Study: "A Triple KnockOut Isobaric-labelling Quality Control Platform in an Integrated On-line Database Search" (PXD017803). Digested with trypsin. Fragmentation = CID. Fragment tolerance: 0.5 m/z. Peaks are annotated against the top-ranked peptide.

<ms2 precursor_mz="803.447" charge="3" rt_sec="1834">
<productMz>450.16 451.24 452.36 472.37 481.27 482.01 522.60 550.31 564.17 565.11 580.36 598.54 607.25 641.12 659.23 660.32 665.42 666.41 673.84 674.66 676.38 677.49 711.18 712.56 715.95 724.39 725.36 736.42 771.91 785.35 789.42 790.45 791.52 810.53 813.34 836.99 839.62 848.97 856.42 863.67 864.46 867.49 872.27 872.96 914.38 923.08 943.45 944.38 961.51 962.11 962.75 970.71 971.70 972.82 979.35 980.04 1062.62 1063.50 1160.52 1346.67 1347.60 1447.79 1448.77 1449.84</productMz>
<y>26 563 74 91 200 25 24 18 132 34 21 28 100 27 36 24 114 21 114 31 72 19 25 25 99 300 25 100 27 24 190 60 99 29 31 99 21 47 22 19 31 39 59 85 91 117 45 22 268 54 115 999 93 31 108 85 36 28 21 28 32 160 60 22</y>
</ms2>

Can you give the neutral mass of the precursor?
(m/z − 1.00728) × 3 = 2407.319 Da.

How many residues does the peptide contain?
Number of residues: 17.

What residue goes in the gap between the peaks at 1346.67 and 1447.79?
The interval measures 101.12 and matches threonine (T), residue mass 101.05.

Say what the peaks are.
y(1) 451.24
y(1) M+1 452.36
y(7)++ 481.27
b(4)-NH3 659.23
y(3) 665.42
y(3) M+1 666.41
b(9)++ 673.84
b(4) 676.38
b(4) M+1 677.49
b(10)++ 724.39
y(4) 736.42
b(5) 789.42
y(12)++ 810.53
b(13)++ 836.99
y(6) 864.46
b(15)-H2O++ or b(15)-NH3++ 914.38
b(15)++ 923.08
y(7)-H2O 943.45
y(7)-H2O M+1 944.38
y(7) 961.51
b(16)-H2O++ 970.71
b(16)++ 979.35
y(8) 1062.62
y(8) M+1 1063.50
b(8) 1160.52
b(9) 1346.67
b(10) 1447.79
b(10) M+1 1448.77

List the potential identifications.
[iTRAQ8plex]-NGTVLPC[Carbamidomethyl]NWTPGAATIK[iTRAQ8plex] (confident, 99%)

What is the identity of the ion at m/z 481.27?
The ion y(7)++ gives the peak at m/z 481.27; it corresponds to the last 7 residues (PGAATIK), charge 2+.

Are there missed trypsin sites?
It has none.